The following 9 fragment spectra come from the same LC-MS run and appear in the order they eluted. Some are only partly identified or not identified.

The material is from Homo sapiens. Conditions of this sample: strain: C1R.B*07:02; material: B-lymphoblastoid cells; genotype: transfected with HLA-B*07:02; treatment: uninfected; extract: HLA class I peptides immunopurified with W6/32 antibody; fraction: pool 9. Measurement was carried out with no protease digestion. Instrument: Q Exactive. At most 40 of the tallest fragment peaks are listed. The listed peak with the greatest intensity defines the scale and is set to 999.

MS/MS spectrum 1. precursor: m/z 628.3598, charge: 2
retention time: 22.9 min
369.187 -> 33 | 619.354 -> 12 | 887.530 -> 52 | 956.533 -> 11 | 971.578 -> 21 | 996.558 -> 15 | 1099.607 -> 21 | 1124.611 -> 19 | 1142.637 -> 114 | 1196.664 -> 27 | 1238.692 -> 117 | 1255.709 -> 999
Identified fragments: {"369.187": "b3", "619.354": "precursor-H2O^2", "887.530": "y7", "996.558": "b8", "1099.607": "y9", "1124.611": "b9", "1255.709": "precursor"}
Putative IDs: {"RPDIRTKEQI": "90%"}
Modifications: none; Precursor neutral mass: 1254.705 Da

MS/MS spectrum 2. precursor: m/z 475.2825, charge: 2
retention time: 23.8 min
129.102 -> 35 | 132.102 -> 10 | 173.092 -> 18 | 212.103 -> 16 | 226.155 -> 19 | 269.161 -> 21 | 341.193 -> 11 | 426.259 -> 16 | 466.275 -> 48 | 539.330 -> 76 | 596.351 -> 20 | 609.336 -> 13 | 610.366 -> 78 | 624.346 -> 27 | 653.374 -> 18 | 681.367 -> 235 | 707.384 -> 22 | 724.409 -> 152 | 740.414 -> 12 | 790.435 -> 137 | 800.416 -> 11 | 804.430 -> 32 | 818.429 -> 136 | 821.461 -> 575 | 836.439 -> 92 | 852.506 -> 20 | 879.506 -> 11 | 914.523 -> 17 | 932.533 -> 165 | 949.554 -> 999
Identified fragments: {"173.092": "y2", "226.155": "b2", "466.275": "precursor-H2O^2", "539.330": "y5", "610.366": "y6", "707.384": "y7-NH3", "724.409": "y7", "804.430": "y8-NH3", "821.461": "y8", "949.554": "precursor"}
Putative IDs: {"KPNAPRLGP": "99%"}
Modifications: none; Precursor neutral mass: 948.550 Da

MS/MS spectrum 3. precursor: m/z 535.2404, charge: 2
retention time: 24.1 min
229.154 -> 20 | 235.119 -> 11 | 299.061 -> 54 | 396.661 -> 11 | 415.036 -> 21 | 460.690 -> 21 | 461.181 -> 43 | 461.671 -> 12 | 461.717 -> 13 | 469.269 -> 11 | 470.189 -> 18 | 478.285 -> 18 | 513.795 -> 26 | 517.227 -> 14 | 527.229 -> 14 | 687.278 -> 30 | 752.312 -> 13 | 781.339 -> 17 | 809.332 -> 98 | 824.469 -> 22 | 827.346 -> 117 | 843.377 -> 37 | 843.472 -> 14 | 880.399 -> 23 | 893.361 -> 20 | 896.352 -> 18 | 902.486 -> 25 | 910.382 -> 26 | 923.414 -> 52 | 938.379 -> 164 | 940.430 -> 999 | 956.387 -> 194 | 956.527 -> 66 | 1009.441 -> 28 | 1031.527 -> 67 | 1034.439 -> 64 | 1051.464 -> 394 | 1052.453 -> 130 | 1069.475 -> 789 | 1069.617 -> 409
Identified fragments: none
Putative IDs: no confident match
Precursor neutral mass: 1068.466 Da

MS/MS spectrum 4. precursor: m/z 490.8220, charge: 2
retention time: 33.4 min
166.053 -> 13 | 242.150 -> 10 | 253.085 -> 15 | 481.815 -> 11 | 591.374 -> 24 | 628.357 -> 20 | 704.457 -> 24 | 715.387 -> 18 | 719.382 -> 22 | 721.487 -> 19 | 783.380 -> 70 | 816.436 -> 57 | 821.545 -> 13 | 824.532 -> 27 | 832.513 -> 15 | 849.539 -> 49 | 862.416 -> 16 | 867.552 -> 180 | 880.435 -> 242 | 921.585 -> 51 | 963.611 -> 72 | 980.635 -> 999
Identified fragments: {"242.150": "y2-H2O", "481.815": "precursor-H2O^2", "591.374": "b5-NH3", "704.457": "b6-NH3", "721.487": "b6", "821.545": "a7", "824.532": "y7", "832.513": "b7-NH3", "849.539": "b7", "980.635": "precursor"}
Putative IDs: {"RPRVVIQL": "90%"}
Modifications: none; Precursor neutral mass: 979.629 Da

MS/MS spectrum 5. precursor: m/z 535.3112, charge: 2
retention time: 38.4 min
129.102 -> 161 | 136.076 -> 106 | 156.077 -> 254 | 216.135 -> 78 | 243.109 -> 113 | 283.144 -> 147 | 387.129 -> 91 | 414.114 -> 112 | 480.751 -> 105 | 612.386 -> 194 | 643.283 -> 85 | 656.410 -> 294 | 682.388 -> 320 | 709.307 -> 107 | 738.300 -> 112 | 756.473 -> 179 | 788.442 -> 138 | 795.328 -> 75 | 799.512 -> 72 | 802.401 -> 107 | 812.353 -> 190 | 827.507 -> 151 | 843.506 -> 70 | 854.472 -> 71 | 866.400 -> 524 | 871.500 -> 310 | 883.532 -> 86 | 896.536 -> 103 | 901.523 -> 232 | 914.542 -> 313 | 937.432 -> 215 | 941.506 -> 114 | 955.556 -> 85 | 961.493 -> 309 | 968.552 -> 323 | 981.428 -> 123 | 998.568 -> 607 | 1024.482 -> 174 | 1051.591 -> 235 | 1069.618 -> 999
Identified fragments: {"136.076": "immonium Y", "156.077": "y1", "243.109": "y2", "756.473": "internal PLLRYL", "788.442": "y6", "799.512": "a7", "827.507": "b7", "896.536": "b8-H2O", "901.523": "y7", "914.542": "b8", "998.568": "y8", "1069.618": "precursor"}
Putative IDs: {"APLLRYLSH": "95%"}
Modifications: none; Precursor neutral mass: 1068.608 Da

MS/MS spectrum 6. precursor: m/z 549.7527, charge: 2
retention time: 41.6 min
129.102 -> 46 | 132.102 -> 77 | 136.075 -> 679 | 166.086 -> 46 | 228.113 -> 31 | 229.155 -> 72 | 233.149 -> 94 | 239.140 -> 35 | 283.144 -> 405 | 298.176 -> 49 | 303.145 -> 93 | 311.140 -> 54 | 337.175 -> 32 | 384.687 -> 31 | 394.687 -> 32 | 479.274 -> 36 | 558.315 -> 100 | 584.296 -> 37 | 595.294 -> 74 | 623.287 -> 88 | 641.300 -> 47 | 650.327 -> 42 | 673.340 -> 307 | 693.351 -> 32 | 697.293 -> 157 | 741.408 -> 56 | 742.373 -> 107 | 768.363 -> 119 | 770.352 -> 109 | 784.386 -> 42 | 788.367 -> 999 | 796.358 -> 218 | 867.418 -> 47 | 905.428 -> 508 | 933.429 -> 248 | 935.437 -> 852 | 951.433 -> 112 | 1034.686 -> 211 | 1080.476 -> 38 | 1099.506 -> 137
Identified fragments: {"136.075": "immonium Y", "166.086": "y1", "283.144": "a2", "303.145": "y2", "311.140": "b2", "337.175": "y5^2", "394.687": "y6^2", "558.315": "y4", "673.340": "y5", "697.293": "b5", "768.363": "a6", "770.352": "y6-H2O", "788.367": "y6", "796.358": "b6", "905.428": "a7", "933.429": "b7", "935.437": "y7"}
Putative IDs: {"YFDDRVHF": "99%"}
Modifications: none; Precursor neutral mass: 1097.491 Da

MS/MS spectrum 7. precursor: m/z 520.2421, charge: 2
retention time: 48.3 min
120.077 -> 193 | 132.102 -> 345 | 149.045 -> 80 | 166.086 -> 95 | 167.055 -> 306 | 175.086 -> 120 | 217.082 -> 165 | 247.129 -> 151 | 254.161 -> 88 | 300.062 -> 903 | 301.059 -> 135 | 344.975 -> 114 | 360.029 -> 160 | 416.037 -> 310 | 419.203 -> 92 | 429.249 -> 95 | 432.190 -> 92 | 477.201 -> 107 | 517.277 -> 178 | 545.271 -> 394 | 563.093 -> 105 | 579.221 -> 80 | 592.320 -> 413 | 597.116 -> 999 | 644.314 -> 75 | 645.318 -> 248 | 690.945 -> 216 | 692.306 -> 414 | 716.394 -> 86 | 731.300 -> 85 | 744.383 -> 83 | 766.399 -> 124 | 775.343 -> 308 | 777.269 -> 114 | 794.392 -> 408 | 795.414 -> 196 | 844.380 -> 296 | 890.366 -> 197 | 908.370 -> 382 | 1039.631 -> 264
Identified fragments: {"132.102": "y1", "247.129": "y2", "432.190": "internal PNGY", "477.201": "y4-H2O", "517.277": "a5", "545.271": "b5", "579.221": "internal PNGYM[+15.9949]", "692.306": "b6", "775.343": "b7-H2O", "844.380": "b8-CH4SO", "890.366": "b8-H2O"}
Putative IDs: {"LPNGYM[+15.9949]TDL": "90%"}
Modifications: oxidation on M6; Precursor neutral mass: 1038.470 Da

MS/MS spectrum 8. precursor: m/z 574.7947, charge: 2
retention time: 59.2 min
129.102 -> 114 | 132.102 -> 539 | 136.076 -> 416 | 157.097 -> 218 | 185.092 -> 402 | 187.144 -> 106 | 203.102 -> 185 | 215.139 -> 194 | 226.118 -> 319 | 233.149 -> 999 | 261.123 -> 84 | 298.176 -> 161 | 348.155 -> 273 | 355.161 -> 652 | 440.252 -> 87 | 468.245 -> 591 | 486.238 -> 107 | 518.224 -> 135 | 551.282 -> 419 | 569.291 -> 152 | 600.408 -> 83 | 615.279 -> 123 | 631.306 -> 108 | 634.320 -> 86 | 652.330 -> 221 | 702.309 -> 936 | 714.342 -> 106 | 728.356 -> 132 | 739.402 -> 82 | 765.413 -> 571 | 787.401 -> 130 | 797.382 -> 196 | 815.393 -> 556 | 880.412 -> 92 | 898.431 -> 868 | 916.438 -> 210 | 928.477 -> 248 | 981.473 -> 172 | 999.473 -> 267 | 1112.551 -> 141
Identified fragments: {"132.102": "y1", "136.076": "immonium Y", "157.097": "a2", "185.092": "b2", "203.102": "internal TT", "215.139": "y2-H2O", "226.118": "internal PQ", "233.149": "y2", "261.123": "internal PY", "348.155": "b3", "355.161": "internal PQE", "468.245": "internal PQEL", "486.238": "internal PYPQ", "518.224": "internal YPQE", "569.291": "internal PQELT", "615.279": "internal PYPQE", "702.309": "b6", "728.356": "internal PYPQEL", "787.401": "a7", "797.382": "b7-H2O", "815.393": "b7", "898.431": "b8-H2O", "916.438": "b8", "999.473": "b9-H2O"}
Putative IDs: {"SPYPQELTTL": "98%"}
Modifications: none; Precursor neutral mass: 1147.575 Da

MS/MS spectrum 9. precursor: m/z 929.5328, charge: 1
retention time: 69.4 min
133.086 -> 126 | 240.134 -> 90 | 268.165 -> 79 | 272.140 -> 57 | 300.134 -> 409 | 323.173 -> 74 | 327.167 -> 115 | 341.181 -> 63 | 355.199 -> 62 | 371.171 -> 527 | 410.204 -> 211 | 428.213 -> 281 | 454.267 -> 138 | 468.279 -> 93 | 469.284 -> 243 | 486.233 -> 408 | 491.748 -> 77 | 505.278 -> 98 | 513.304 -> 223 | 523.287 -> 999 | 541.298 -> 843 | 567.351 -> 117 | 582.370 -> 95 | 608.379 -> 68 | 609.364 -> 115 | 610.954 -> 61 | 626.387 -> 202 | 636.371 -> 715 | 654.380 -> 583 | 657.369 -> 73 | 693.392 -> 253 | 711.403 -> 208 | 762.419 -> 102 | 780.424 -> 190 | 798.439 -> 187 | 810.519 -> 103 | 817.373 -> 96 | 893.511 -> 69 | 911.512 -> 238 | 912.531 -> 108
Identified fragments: {"240.134": "internal PAA", "327.167": "b4", "341.181": "internal PAAT", "410.204": "b5-H2O", "428.213": "b5", "454.267": "internal PAATL", "513.304": "a6", "523.287": "b6-H2O", "541.298": "b6", "567.351": "internal PAATLL", "626.387": "a7", "636.371": "b7-H2O", "654.380": "b7", "693.392": "b8-H2O", "711.403": "b8", "780.424": "b9-H2O", "798.439": "b9", "911.512": "precursor-H2O"}
Putative IDs: {"SPAATLLGSL": "95%"}
Modifications: none; Precursor neutral mass: 928.526 Da